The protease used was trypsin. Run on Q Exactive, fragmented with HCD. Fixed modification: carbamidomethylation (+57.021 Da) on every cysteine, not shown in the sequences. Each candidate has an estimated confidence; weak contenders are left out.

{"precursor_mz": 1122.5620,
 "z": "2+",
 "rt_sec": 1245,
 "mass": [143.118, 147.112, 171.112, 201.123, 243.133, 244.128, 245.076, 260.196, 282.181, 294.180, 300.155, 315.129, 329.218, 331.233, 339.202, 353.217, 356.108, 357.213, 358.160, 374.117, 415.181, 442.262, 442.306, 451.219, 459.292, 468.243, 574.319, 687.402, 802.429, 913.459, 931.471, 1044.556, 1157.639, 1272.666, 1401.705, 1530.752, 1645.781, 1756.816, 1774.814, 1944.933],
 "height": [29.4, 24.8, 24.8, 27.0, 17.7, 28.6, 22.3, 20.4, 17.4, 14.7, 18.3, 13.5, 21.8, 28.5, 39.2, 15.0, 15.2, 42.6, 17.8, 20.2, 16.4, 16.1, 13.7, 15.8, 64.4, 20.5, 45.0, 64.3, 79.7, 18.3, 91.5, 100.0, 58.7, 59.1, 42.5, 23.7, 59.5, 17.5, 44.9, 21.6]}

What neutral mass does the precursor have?
With 1.00728 as the proton mass, (m/z − 1.00728) × 2 = 2243.109 Da.

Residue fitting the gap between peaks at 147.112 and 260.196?
The gap is 113.084, which matches leucine or isoleucine (L/I), residue mass 113.084.

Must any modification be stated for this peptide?
No modifications to list.

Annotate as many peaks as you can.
{"147.112": "y1 +K", "260.196": "y2 +L", "331.233": "y3 +A", "459.292": "y4 +Q", "574.319": "y5 +D", "687.402": "y6 +L", "802.429": "y7 +D", "931.471": "y8 +E", "1044.556": "y9 +L", "1157.639": "y10 +L", "1272.666": "y11 +D", "1401.705": "y12 +E", "1530.752": "y13 +E", "1645.781": "y14 +D", "1774.814": "y15 +E", "1944.933": "y17 +GL", "201.123": "b2 +LS", "357.213": "b4 +VG", "442.262": "y4-NH3", "913.459": "y8-H2O", "1756.816": "y15-H2O", "282.181": "b3-H2O", "339.202": "b4-H2O", "329.218": "a4", "143.118": "int GL-CO", "171.112": "int GL", "243.133": "int LE", "244.128": "int SVG", "245.076": "int ED", "300.155": "int GLE", "315.129": "int DQA", "356.108": "int EDE-H2O", "358.160": "int LED", "374.117": "int EDE", "415.181": "int GLED"}

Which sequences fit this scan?
LSVGLEDEEDLLEDLDQALK
Certainty: 0.99

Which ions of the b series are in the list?
b2 and b4.

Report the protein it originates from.
Cystathionine gamma-lyase (CTH, P32929), residues 376 to 395.